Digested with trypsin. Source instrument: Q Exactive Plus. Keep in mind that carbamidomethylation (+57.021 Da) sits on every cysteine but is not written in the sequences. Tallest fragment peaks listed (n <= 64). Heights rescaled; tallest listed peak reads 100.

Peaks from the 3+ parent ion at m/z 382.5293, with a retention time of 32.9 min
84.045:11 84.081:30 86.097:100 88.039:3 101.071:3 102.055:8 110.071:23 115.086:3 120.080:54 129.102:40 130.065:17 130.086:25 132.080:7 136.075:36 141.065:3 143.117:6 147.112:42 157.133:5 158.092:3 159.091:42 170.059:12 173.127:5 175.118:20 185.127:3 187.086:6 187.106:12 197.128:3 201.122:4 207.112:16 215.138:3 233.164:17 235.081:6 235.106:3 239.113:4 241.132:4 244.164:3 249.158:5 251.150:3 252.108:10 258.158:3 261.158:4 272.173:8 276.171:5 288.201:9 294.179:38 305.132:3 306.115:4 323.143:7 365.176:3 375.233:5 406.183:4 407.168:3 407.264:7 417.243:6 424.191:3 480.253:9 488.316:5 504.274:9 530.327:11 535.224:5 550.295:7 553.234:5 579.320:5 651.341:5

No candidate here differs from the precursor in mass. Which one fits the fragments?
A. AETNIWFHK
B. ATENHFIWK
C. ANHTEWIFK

Option C: ANHTEWIFK. Matching b and y ions: 1 for A, 2 for B and 6 for C.

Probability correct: 99%
Marked peaks: 147.112 = y1, 294.179 = y2, 407.264 = y3, 323.143 = b3, 424.191 = b4, 553.234 = b5, 129.102 = y1-H2O, 130.086 = y1-NH3, 276.171 = y2-H2O, 305.132 = b3-H2O, 306.115 = b3-NH3, 406.183 = b4-H2O, 407.168 = b4-NH3, 535.224 = b5-H2O, 158.092 = a2, 233.164 = internal-IF-CO, 239.113 = internal-HT, 252.108 = internal-NH, 261.158 = internal-IF, 84.045 = Imm-E-H2O, 84.081 = Imm-K-NH3, 86.097 = Imm-L/I, 102.055 = Imm-E, 110.071 = Imm-H, 120.080 = Imm-F, 159.091 = Imm-W